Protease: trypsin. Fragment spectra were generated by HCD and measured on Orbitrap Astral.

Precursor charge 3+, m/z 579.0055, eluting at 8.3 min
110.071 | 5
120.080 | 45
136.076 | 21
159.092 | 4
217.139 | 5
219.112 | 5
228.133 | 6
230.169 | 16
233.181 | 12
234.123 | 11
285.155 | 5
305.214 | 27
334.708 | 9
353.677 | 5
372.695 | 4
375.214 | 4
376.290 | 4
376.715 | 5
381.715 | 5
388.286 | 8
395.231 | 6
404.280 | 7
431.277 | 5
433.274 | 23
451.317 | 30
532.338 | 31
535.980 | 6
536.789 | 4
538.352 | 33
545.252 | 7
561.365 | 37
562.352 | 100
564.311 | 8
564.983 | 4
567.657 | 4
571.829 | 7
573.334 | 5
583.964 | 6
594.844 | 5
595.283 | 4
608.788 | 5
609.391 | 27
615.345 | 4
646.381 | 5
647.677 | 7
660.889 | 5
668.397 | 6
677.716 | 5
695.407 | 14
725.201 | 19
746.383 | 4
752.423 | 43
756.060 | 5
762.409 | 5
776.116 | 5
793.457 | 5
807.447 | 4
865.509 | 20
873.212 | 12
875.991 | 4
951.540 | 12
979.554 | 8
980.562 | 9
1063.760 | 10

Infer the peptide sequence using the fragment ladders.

From precursor m/z 579.0055 and charge 3+, the neutral mass comes to 1733.995 Da.

From a start of water plus a proton (19.018), the y ions read from the C-terminal end:
y1 451.317: +432.299 = K(+304.21)
y2 538.352: +87.035 = S
y3 609.391: +71.039 = A
Mass difference, last y ion to MH+: 1125.61 = unidentified residues

b ladder from the N-terminus, baseline proton = 1.007:
b1 433.274: +432.267 = Q with the terminal +304.21
b2 532.338: +99.064 = V
b3 695.407: +163.069 = Y
b4 752.423: +57.016 = G
b5 865.509: +113.086 = L/I
b6 979.554: +114.045 = N

Given the precursor mass, the b ion at 979.554 and the y ion at 609.391 break bonds that are 147.06 apart: F

The peptide assignment is [TMTpro]-QVYGLNFASK[TMTpro], for which the calculated mass is 1733.996 Da. Note that the steps do not separate L from I.

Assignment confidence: near certain
Ion assignments:
immonium F	120.080
b4	752.423
y2	538.352
b2	532.338
y1	451.317
y3	609.391
whole tag	305.214
b1	433.274
immonium Y	136.076
b5	865.509
b3	695.407
b6 isotope	980.562
b6	979.554
internal GLN	285.155
p-NH3 3+	573.334